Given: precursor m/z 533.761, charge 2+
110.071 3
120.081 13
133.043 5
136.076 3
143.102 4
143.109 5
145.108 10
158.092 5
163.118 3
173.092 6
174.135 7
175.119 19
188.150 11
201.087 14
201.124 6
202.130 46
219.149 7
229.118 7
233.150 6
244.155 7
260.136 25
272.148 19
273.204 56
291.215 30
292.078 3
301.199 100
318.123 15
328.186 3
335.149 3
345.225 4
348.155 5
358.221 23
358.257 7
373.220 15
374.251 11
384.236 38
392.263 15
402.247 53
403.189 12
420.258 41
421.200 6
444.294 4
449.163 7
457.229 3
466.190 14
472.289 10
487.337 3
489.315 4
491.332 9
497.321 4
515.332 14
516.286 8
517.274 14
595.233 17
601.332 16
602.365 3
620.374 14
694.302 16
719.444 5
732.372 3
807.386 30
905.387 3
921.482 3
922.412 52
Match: [+144.1021]-DLVEMC[+57.0215]R, 99%
Modified residues: an iTRAQ 4-plex tag on the N-terminus and carbamidomethylation on C6; Monoisotopic mass: 1065.5069 Da; Bond coverage: 6 of 6; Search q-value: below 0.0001; From protein: Vacuolar protein sorting-associated protein 35 (Vps35, Q9EQH3); Protein positions: 132-138; Stretches of unproven order: none
Peak identities: 175.119 is y1 | 335.149 is y2 | 466.190 is y3 | 595.233 is y4 | 694.302 is y5 | 807.386 is y6 | 260.136 is b1 | 373.220 is b2 | 472.289 is b3 | 601.332 is b4 | 732.372 is b5 | 158.092 is y1-17 | 318.123 is y2-17 | 449.163 is y3-17 | 345.225 is a2 | 444.294 is a3 | 133.043 is Imm-C(cam) | 145.108 is cleaved tag

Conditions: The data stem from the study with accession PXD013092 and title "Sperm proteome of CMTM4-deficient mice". Species: Mus musculus. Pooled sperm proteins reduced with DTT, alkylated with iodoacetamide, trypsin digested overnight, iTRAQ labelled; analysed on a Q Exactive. Digested with trypsin. Instrument: Q Exactive.